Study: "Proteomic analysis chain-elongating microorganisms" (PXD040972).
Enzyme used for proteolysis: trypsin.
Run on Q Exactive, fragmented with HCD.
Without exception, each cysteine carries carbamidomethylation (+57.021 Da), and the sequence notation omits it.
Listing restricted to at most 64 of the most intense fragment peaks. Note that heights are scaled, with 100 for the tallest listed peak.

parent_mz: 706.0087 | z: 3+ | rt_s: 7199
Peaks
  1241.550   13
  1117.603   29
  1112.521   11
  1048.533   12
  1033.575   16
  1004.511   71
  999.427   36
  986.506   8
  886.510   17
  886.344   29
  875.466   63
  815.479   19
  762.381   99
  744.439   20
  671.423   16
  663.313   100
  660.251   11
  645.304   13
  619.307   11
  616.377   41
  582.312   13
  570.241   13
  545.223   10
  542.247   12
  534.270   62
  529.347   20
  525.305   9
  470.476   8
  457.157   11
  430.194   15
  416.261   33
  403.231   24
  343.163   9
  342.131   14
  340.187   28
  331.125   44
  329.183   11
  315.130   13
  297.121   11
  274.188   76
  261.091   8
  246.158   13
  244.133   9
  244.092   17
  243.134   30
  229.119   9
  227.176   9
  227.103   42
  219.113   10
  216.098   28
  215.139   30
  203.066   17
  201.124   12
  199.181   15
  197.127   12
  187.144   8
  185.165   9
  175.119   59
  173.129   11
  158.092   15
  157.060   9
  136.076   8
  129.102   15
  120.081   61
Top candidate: SDQVDDPELIELVEMEVR (prob. 0.99)
Formula: C89H146N22O35S; Calculated mass: 2115.0042 Da; Intensity explained: 71%; Cleavages seen: 15 of 17; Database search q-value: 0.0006; Stretches of unproven order: S1-D2, P7-E8
Matched peaks: 175.119: y1 +R | 274.188: y2 +V | 403.231: y3 +E | 534.270: y4 +M | 663.313: y5 +E | 762.381: y6 +V | 875.466: y7 +L | 1004.511: y8 +E | 1117.603: y9 +I | 203.066: b2 +SD | 331.125: b3 +Q | 430.194: b4 +V | 545.223: b5 +D | 660.251: b6 +D | 886.344: b8 +PE | 999.427: b9 +L | 1112.521: b10 +I | 1241.550: b11 +E | 158.092: y1-NH3 | 645.304: y5-H2O | 986.506: y8-H2O | 199.181: int LI-CO | 201.124: int VE-CO | 215.139: int EL-CO | 216.098: int DQ-CO | 227.103: int PE | 227.176: int LI | 229.119: int VE | 243.134: int EL | 244.092: int DQ | 261.091: int EM | 340.187: int PEL | 342.131: int DPE | 343.163: int DQV | 457.157: int DDPE | 582.312: int PELIE